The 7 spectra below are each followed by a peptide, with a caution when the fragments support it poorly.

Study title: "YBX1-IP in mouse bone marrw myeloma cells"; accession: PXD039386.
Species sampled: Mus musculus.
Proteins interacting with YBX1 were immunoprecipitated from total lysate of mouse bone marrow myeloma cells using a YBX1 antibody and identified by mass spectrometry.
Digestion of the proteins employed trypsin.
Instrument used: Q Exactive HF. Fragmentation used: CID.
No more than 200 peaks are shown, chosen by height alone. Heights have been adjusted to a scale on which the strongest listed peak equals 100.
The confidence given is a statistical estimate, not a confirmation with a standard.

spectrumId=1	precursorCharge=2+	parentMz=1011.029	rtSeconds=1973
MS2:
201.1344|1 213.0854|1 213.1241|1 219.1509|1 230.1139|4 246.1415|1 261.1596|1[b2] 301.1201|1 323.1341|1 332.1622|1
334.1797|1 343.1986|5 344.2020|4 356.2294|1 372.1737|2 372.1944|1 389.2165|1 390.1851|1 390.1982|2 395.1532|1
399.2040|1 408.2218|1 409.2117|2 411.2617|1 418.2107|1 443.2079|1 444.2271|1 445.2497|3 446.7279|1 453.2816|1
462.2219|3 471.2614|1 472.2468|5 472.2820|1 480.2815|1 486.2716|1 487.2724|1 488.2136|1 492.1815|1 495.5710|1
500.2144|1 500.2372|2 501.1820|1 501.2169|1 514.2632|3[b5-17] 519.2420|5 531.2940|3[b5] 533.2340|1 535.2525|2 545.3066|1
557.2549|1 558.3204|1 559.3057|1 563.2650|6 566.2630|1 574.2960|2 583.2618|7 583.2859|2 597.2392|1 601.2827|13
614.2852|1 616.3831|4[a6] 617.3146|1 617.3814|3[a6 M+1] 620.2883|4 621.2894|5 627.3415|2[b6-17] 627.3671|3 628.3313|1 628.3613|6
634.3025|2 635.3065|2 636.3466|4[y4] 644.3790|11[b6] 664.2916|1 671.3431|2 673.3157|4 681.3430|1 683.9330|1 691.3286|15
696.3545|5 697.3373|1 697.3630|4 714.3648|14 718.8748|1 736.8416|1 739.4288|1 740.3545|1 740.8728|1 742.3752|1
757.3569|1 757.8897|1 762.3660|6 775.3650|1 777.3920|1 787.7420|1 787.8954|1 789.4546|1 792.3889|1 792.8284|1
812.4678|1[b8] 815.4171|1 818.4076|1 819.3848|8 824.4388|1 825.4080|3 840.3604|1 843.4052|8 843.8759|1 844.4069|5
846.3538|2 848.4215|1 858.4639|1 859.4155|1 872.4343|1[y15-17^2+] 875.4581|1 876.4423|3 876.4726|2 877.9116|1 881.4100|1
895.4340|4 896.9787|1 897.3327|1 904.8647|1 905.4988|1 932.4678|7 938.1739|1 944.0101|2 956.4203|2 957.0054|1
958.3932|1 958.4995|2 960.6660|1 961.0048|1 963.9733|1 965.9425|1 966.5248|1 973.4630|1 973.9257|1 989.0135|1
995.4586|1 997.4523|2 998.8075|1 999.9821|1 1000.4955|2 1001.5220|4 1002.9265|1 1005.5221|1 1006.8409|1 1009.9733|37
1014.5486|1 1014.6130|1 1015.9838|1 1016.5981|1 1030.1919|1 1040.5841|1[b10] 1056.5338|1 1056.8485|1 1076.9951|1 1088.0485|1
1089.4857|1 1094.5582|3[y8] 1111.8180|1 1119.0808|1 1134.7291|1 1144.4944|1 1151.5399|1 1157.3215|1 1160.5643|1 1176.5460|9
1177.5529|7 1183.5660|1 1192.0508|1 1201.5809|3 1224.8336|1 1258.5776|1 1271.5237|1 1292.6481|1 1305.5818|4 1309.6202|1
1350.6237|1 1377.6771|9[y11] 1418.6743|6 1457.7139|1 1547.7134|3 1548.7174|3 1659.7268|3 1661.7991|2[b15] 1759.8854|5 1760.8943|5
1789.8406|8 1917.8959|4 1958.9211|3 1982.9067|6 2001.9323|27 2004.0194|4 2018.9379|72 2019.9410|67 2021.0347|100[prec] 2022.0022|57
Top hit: LFVGNLPADITEDEFK[Carbamidomethyl]R
Certainty: 0.25
Other possibilities: LFVGNLPADITEDE[Carbamidomethyl]FKR 0.15
Same sequence; the site is what is uncertain.
Precursor neutral mass: 2020.043 Da

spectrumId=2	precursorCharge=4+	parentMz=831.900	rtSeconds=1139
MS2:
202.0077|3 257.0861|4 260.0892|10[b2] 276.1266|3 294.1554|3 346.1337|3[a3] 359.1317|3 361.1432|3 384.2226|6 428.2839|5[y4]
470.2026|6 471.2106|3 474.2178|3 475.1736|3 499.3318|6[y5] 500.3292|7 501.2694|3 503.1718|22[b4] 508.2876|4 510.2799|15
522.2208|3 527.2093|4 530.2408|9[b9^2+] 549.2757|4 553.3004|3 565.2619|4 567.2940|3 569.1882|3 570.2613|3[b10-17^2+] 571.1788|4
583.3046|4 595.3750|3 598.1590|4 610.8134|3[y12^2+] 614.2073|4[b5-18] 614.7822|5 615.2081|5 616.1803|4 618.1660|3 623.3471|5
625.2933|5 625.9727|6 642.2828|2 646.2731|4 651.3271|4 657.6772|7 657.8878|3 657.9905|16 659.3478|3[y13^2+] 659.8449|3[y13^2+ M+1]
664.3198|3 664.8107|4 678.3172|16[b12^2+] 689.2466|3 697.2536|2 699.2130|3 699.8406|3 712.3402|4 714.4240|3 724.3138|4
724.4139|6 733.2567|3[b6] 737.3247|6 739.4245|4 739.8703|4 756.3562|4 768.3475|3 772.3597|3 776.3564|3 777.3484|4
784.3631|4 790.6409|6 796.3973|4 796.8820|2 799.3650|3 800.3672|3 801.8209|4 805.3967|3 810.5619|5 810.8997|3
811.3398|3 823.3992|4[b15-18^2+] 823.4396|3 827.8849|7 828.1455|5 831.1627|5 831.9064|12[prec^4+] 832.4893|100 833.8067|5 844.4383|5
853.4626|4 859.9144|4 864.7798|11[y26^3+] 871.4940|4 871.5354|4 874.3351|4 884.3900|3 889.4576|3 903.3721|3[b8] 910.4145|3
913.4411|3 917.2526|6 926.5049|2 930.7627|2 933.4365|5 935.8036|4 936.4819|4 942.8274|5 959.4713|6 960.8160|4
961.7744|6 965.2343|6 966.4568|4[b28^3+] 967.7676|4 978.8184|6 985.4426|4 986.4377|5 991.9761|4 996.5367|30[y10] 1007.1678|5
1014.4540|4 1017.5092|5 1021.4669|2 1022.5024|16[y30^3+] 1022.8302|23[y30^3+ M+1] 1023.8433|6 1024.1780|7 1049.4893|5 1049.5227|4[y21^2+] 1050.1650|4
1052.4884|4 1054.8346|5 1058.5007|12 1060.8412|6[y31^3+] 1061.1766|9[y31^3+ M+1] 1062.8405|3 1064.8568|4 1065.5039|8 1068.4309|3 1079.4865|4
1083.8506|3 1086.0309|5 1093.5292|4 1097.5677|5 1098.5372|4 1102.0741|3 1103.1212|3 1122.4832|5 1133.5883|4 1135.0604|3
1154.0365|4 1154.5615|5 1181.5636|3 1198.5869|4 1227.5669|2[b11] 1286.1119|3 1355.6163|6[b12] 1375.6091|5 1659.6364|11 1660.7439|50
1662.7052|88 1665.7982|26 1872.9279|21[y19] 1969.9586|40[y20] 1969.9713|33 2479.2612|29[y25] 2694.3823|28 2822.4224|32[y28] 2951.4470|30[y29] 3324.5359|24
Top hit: [Carbamidomethyl]-SDNEETLGRPAQPPNAGESPHSPGVEDAPIAK
Certainty: 0.20
Other possibilities: SD[Carbamidomethyl]NEETLGRPAQPPNAGESPHSPGVEDAPIAK 0.15
Same sequence; the site is what is uncertain.
Precursor neutral mass: 3323.571 Da

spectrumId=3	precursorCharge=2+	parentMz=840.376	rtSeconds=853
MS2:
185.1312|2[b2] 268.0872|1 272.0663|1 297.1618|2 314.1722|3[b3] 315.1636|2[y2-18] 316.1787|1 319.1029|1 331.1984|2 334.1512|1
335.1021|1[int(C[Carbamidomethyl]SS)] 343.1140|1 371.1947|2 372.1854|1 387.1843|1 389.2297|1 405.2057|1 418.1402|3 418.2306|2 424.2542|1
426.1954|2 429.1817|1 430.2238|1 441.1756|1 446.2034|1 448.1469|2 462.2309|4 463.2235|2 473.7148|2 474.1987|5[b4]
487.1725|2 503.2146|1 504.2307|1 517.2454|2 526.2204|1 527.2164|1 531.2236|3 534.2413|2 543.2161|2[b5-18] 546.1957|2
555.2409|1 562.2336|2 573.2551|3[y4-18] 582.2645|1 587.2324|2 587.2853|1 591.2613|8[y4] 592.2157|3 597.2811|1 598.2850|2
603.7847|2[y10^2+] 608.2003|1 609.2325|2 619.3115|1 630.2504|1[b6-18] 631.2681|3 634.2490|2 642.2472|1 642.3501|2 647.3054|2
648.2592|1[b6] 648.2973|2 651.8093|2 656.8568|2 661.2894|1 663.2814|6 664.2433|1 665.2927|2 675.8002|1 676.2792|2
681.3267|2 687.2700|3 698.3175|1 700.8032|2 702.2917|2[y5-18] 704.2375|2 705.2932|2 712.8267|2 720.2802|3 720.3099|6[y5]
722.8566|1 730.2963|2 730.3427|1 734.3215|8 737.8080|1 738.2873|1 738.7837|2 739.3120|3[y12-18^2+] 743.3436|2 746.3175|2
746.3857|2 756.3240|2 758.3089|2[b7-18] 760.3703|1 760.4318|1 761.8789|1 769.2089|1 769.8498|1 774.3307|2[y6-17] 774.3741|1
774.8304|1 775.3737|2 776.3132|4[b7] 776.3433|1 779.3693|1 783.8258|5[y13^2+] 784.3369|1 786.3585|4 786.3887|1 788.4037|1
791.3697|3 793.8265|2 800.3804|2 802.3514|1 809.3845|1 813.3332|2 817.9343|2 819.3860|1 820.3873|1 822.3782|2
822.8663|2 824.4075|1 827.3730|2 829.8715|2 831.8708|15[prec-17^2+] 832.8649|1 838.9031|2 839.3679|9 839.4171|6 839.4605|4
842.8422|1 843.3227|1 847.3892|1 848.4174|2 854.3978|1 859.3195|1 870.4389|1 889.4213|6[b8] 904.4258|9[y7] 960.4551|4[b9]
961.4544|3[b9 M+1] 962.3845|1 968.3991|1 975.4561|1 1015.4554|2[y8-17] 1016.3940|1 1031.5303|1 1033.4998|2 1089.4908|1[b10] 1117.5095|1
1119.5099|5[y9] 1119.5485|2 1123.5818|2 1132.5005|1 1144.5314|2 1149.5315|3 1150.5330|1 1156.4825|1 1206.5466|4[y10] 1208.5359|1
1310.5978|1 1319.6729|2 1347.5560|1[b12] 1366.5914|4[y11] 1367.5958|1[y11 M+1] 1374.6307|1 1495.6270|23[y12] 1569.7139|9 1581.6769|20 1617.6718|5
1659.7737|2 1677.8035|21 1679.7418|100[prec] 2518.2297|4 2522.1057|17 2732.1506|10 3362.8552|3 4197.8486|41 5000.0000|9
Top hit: IAEC[Carbamidomethyl]SSQLAEEEE[Carbamidomethyl]K
Certainty: 0.60
Other possibilities: IAEC[Carbamidomethyl]SSQLAEE[Carbamidomethyl]EEK 0.05; IAEC[Carbamidomethyl]SSQLAEEE[Carbamidomethyl]EK 0.05
Same sequence; the site is what is uncertain.
Precursor neutral mass: 1678.737 Da

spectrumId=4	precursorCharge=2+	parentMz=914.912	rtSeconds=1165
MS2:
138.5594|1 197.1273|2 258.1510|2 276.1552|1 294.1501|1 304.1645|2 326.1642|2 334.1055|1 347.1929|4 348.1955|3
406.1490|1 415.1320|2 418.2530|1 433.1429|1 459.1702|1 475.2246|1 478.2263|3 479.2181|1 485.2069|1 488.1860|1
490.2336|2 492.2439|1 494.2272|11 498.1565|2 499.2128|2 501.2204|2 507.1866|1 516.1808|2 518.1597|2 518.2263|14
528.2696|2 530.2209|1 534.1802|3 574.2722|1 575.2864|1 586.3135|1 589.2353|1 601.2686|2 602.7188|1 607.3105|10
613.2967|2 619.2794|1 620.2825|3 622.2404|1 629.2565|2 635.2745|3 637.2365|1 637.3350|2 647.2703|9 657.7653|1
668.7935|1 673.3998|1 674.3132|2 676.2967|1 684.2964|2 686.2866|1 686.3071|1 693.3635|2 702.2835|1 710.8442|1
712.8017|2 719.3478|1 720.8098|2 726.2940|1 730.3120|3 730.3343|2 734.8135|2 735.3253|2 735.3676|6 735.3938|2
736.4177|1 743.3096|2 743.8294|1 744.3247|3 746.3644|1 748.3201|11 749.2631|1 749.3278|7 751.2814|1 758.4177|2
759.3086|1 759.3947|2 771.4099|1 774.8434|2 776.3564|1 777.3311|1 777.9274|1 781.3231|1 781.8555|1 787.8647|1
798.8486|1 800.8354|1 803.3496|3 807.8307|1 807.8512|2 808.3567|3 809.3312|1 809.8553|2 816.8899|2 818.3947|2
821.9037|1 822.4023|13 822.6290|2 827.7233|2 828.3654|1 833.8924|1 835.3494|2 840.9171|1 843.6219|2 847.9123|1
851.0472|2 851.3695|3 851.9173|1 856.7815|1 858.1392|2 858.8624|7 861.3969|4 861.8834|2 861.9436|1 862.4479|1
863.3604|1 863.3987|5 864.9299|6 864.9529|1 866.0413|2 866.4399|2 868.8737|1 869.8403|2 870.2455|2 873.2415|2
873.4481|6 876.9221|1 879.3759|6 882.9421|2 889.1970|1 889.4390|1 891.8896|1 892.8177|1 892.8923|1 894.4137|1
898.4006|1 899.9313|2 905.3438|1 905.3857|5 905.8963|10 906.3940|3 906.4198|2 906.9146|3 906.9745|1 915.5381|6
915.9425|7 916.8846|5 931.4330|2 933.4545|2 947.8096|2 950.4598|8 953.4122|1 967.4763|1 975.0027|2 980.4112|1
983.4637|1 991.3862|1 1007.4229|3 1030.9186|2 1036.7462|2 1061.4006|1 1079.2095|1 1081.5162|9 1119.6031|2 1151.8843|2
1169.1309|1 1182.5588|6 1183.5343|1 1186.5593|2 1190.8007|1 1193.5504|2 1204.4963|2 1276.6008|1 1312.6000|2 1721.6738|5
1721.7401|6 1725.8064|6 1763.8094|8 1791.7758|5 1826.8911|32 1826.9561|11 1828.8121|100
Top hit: not identified
Precursor neutral mass: 1827.809 Da

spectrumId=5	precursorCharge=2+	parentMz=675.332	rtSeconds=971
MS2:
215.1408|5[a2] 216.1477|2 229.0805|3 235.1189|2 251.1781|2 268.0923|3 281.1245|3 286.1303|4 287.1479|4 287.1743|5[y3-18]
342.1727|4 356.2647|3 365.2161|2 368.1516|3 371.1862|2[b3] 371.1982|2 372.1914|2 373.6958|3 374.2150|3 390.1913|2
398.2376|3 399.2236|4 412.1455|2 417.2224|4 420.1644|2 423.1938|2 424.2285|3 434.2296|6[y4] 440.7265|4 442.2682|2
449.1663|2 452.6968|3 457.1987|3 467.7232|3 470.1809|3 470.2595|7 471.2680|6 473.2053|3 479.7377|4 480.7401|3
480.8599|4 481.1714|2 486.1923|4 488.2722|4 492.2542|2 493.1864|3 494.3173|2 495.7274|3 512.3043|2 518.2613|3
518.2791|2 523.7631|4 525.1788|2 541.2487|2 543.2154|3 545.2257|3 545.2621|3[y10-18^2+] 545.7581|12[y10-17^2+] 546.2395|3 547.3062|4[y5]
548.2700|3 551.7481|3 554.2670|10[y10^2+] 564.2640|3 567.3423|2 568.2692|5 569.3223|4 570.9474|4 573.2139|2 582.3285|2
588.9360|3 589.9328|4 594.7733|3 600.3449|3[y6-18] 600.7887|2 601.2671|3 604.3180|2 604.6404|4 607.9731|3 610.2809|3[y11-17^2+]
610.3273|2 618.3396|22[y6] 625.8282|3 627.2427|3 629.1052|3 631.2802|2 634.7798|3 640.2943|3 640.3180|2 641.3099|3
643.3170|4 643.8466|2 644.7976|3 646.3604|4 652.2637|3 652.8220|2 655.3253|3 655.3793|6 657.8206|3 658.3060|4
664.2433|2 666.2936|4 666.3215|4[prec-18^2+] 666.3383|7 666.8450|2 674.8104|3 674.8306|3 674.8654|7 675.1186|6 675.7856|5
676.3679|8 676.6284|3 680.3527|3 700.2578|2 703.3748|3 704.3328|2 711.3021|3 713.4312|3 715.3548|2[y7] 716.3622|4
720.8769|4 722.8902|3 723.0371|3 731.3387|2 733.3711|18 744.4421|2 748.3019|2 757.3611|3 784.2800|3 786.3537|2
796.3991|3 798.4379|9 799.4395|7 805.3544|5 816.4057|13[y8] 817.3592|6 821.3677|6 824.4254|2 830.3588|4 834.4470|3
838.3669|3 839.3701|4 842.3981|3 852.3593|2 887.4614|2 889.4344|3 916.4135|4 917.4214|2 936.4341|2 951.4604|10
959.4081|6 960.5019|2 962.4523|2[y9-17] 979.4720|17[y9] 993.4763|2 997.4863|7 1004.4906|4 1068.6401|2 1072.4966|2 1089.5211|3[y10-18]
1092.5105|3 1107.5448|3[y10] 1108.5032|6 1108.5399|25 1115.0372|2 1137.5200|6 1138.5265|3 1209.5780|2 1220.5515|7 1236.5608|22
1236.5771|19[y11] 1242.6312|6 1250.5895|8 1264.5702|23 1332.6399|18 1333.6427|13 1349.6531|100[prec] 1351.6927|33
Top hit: LEQYTN[Ammonia-loss]AIEGTK
Certainty: 0.75
Precursor neutral mass: 1348.649 Da

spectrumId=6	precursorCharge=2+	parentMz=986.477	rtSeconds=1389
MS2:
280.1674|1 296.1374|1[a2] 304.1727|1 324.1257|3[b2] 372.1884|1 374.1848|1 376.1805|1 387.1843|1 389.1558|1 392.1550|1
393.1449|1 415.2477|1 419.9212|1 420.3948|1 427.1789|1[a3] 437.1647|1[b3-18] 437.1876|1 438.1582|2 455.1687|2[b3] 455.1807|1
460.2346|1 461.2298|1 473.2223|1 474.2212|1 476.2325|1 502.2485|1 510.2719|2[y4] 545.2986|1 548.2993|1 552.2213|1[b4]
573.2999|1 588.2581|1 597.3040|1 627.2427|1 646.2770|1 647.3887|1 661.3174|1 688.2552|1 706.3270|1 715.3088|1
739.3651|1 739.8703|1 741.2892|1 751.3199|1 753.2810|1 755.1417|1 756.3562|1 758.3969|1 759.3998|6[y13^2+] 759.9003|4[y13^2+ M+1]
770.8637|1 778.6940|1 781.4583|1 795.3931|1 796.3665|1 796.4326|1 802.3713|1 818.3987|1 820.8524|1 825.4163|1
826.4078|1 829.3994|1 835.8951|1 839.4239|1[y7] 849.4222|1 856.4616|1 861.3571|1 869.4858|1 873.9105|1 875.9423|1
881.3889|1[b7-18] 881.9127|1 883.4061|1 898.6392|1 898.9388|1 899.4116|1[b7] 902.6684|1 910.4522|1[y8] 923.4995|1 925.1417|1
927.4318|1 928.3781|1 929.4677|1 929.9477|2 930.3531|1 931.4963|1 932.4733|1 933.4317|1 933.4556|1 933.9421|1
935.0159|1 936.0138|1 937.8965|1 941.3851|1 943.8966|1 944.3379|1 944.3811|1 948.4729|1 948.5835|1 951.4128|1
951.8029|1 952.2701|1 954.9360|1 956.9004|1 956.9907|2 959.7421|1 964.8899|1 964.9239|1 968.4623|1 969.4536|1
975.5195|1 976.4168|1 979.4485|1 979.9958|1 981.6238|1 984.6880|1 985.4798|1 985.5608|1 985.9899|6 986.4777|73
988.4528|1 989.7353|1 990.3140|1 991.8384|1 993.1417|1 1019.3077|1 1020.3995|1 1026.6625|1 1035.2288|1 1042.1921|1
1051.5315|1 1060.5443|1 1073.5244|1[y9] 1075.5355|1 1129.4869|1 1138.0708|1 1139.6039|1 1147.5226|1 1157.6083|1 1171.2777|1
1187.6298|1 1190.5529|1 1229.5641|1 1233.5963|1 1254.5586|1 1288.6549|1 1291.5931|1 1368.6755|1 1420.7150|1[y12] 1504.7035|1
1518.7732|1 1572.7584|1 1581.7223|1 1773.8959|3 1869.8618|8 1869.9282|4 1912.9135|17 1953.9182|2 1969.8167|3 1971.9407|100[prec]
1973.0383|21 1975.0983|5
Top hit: [Carbamidomethyl]-HEMPPHIYAITDTAYR
Certainty: 0.20
Other possibilities: H[Carbamidomethyl]EMPPHIYAITDTAYR 0.15
Same sequence; the site is what is uncertain.
Precursor neutral mass: 1970.939 Da

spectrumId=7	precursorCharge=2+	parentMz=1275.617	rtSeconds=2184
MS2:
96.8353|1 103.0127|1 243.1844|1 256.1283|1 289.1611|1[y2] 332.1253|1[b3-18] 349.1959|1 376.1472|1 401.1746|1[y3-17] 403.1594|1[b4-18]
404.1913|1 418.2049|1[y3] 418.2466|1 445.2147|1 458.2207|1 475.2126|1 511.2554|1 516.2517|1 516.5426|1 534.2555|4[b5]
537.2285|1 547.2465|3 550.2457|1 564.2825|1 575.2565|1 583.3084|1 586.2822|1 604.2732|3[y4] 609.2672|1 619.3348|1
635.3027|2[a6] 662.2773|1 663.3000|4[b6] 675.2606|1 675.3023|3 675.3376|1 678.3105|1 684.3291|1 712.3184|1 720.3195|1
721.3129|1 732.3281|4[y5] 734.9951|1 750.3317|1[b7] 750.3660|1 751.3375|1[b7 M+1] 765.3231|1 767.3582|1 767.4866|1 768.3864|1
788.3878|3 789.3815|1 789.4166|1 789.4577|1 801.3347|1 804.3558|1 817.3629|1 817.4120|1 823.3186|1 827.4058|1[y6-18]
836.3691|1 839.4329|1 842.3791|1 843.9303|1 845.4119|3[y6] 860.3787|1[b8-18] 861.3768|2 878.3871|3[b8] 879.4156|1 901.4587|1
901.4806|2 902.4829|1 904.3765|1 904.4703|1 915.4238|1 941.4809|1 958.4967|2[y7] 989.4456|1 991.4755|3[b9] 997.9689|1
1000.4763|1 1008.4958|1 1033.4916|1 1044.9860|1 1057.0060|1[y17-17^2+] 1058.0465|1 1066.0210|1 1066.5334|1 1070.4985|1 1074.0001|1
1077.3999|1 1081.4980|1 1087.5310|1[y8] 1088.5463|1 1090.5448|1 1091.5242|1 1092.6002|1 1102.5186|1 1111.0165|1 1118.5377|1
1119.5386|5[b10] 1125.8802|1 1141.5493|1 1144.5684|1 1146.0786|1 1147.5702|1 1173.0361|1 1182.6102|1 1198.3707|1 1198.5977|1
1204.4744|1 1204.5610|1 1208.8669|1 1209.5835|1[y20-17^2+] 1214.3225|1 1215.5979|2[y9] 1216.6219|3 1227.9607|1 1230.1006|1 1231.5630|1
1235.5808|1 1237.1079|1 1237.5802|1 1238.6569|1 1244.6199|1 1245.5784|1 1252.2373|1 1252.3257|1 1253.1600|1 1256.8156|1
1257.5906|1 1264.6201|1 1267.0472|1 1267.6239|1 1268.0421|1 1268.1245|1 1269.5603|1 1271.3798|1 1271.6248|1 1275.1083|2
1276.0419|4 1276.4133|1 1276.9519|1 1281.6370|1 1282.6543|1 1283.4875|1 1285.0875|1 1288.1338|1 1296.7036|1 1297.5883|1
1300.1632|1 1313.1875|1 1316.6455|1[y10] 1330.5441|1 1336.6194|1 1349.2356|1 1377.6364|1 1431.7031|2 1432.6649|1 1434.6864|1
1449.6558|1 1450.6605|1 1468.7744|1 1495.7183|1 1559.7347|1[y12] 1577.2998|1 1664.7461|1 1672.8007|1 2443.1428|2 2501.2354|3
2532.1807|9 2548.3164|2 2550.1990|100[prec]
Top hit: DFSALESQLQDTQELLQE[Carbamidomethyl]ENR
Certainty: 0.35
Other possibilities: DFSALESQLQDTQELLQEE[Carbamidomethyl]NR 0.35
Same sequence; the site is what is uncertain.
Precursor neutral mass: 2549.219 Da